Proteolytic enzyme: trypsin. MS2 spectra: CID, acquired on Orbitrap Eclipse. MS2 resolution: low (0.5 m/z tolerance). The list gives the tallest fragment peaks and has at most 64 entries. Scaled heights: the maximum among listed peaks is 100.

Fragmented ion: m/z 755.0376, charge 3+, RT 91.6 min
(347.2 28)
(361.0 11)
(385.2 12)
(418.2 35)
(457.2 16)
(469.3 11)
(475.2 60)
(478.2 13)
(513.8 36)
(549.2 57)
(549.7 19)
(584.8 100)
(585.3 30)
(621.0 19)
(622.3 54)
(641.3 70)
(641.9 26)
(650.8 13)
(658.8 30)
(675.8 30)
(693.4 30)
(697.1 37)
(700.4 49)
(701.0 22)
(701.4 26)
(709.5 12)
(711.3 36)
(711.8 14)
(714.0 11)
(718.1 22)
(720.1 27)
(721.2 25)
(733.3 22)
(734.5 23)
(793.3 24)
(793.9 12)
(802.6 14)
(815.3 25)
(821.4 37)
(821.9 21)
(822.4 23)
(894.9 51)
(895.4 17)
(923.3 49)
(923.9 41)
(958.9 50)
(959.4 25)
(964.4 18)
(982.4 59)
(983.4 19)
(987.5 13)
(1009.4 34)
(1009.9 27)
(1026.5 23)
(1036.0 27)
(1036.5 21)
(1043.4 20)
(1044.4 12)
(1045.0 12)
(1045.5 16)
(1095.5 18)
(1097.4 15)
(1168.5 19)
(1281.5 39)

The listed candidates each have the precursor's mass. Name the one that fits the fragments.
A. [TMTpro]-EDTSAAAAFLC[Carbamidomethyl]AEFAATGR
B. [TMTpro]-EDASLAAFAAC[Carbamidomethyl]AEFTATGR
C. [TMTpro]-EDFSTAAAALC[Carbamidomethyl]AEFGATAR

C
Tally of matched b and y ions: 9 for A, 2 for B and 12 for C.

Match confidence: 99%
Identified fragments:
| m/z | ion |
|---|---|
| 347.2 | y3 |
| 418.2 | y4 |
| 457.2 | y5-H2O |
| 475.2 | y5 |
| 549.2 | b2 |
| 584.8 | b9^2 |
| 622.3 | y6 |
| 641.3 | b10^2 |
| 733.3 | y7-H2O |
| 821.4 | b13^2 |
| 822.4 | y8 |
| 894.9 | b14^2 |
| 923.3 | b15^2 |
| 958.9 | b16^2 |
| 964.4 | y9-H2O |
| 982.4 | y9 |
| 983.4 | y9+i |
| 1009.4 | b17^2 |
| 1026.5 | b7 |
| 1036.0 | b18-H2O^2 |
| 1045.5 | b18^2 |
| 1095.5 | y10 |
| 1097.4 | b8 |
| 1168.5 | b9 |
| 1281.5 | b10 |